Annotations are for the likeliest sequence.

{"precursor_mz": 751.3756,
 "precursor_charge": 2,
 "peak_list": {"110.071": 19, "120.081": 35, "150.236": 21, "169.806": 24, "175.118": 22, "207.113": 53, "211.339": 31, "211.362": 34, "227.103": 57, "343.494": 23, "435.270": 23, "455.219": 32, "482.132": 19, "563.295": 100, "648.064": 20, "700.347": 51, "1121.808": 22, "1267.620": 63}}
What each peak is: 175.118 y1 +R | 563.295 y4 +PQY | 700.347 y5 +H | 1267.620 y10 | 207.113 a2 | 227.103 internal-PE | 110.071 imm H | 120.081 imm F
ID: SFPEIDLHPQYR
Estimated probability: 0.90
Calculated monoisotopic mass: 1500.7361 Da; Backbone bonds with an ion: 4 of 11; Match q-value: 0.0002; From protein: RNA polymerase sigma-54 factor (sigL, P24219); Location: 251-262; Protein's organism: Bacillus subtilis

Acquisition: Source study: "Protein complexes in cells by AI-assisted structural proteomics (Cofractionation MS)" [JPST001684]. Taxonomy: Bacillus subtilis subsp. subtilis str. 168. B. subtilis 168 cells crosslinked in cell with DSSO or untreated, lysed, native size-exclusion co-fractionation, trypsin digestion, C18 cleanup; label-free LC-MS/MS on Q Exactive HF with Ultimate 3000, 90 min gradient; MaxQuant peak lists. Sample conditions: strain: 168. The proteins had been digested by trypsin.